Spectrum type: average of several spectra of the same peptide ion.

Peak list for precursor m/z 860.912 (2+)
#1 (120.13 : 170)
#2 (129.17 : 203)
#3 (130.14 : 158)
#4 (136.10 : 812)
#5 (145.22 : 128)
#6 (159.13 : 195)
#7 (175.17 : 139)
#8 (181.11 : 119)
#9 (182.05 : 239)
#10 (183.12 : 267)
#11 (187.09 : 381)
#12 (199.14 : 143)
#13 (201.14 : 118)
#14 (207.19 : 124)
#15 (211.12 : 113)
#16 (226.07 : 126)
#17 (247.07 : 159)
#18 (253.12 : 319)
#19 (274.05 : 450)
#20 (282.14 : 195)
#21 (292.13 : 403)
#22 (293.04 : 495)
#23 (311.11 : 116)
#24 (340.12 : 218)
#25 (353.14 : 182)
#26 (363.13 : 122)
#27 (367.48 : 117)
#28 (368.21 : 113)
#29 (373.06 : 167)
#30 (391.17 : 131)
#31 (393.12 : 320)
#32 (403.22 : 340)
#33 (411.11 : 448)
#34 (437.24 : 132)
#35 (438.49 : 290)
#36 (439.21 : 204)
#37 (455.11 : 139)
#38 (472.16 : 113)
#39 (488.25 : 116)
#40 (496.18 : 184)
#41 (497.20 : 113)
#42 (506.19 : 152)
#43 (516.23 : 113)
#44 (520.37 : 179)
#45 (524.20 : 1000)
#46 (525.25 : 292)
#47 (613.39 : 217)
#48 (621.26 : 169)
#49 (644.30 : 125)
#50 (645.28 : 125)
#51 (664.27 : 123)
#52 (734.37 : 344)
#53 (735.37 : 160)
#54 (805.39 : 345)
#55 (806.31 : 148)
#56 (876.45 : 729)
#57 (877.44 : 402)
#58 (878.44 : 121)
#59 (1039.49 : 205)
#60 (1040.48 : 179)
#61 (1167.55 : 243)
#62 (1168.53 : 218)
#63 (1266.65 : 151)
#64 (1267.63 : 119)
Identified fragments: 136.10 -> imm(Y), 182.05 -> y1, 253.12 -> b2, 293.04 -> y2-H2O, 311.11 -> y2, 340.12 -> b3, 368.21 -> y3, 393.12 -> b4-H2O, 403.22 -> b8++, 411.11 -> b4, 455.11 -> y4, 496.18 -> a5, 506.19 -> b5-H2O, 520.37 -> b10++, 524.20 -> b5, 525.25 -> b5 iso1, 621.26 -> b6, 664.27 -> y6-H2O, 734.37 -> b7, 735.37 -> b7 iso1, 805.39 -> b8, 806.31 -> b8 iso1, 876.45 -> b9, 877.44 -> b9 iso1, 1039.49 -> b10, 1167.55 -> b11, 1168.53 -> b11 iso1, 1266.65 -> b12, 1267.63 -> b12 iso1
Putative peptide: DHSALPIAAYQVSGEY
Match confidence: secure
Elemental formula: C77H113N19O26 | Monoisotopic mass: 1719.8104 Da | Share of listed intensity explained: 59% | Cleavages seen: 14 of 15 | Order not shown by the fragments: D1-H2

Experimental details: Organism: Zea mays. Fragmented using HCD. Fragment m/z values are accurate only to about 0.5.